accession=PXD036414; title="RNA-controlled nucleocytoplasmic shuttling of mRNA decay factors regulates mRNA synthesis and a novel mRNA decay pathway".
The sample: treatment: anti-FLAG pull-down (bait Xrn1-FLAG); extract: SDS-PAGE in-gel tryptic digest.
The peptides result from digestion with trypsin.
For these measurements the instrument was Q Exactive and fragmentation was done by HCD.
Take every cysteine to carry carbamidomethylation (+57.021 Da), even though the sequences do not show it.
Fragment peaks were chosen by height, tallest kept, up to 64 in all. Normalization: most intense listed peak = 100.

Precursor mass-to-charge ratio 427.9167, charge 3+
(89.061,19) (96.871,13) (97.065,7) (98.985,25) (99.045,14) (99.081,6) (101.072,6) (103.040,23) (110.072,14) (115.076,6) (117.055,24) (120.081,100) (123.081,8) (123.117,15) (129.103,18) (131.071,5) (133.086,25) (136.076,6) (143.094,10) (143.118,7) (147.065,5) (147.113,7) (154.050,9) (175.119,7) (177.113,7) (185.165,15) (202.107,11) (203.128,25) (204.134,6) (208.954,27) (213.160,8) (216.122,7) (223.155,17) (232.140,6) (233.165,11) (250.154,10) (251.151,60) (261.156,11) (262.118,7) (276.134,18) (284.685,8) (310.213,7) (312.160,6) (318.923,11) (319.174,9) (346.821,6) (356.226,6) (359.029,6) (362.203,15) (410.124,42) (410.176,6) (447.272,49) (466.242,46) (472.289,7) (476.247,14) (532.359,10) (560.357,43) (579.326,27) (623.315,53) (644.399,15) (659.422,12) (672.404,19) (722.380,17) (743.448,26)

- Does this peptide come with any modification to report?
  None.

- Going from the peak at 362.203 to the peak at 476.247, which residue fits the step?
  With a residue mass of 114.043, asparagine (N) matches the gap of 114.044.

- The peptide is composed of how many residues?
  A total of 11 residues.

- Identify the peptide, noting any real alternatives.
  #1 HLPVLVFNTNK [0.99]

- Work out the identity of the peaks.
  110.072: Imm-H | 120.081: Imm-F | 129.103: y1-H2O+ | 147.113: y1+ | 223.155: a2+ | 251.151: b2+ | 261.156: y2+ | 310.213: int LPV | 312.160: y5++ | 362.203: y3+ | 447.272: b4+ | 476.247: y4+ | 532.359: a5+ | 560.357: b5+ | 623.315: y5+ | 659.422: b6+ | 722.380: y6+
Probable second peptide in the scan: AGFLFSGR/2 at m/z 427.73, with 175.119: y1+ | 232.140: y2+ | 276.134: b3+ | 319.174: y3+ | 466.242: y4+ | 579.326: y5+